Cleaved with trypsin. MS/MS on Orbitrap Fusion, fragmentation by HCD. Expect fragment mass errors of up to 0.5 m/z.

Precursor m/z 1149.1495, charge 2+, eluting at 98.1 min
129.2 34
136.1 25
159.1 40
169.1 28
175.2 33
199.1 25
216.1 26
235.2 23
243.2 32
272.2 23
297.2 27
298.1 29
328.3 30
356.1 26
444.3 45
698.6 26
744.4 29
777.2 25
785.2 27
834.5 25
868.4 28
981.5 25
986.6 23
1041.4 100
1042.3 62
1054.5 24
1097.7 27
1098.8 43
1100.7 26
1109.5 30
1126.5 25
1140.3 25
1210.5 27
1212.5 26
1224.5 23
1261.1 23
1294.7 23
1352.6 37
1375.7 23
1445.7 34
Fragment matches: b2 (129.2) | Y immonium (136.1) | b3 (243.2) | a4 (328.3) | b4 (356.1) | y4 (444.3) | b9-18 (834.5) | y9 (1054.5) | a11 (1100.7) | precursor-18(2+) (1140.3) | y12 (1445.7)
What it could be:
1) GANLVNGLLYIDLERVIPEAK, probable, 90%
Modifications: none
Error: +2.3 ppm
Explained intensity: 26%
Bonds covered: 6 of 20
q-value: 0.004